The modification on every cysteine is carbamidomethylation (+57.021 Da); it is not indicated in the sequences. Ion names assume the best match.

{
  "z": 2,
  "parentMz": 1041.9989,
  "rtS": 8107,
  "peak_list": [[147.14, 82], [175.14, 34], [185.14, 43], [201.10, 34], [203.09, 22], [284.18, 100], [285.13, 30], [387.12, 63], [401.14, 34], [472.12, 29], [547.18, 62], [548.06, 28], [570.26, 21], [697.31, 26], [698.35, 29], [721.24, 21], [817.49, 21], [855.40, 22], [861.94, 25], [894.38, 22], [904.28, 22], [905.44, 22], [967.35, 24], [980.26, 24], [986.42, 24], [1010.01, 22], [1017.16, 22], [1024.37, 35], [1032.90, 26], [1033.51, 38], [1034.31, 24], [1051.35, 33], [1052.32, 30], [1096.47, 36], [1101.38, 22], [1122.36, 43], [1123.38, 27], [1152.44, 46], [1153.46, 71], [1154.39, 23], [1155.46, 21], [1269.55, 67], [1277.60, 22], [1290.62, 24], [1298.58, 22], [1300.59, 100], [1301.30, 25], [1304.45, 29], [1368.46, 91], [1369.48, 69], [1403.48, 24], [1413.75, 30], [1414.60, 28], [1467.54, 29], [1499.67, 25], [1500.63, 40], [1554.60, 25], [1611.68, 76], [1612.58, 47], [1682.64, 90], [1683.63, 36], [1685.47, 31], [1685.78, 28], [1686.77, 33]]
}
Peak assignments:
y1	175.14
y3	387.12
y4	547.18
y7	904.28
y8	1051.35
y9	1122.36
y10	1269.55
y11	1368.46
y12	1467.54
y13	1554.60
y14	1611.68
y15	1682.64
b4	401.14
b5	472.12
b3-H2O	284.18
b8-H2O	697.31
b13-H2O	1290.62
p-H2O^2	1032.90
y4 isotope	548.06
y9 isotope	1123.38
y11 isotope	1369.48
y14 isotope	1612.58
y15 isotope	1683.63
Suggested sequence: STLVAGSVVM[Oxidation]AFEEVCPDR (0.99)
Error: +3.4 ppm
Explained intensity: 46%
Bonds covered: 12 of 18
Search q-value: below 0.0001

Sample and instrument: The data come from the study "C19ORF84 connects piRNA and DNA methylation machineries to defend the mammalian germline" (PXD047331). Sample source (organism): Mus musculus. The protease used was trypsin. Precursors were fragmented using HCD; instrument: Orbitrap Fusion Lumos. Fragment masses are of low resolution, good to about 0.5 m/z.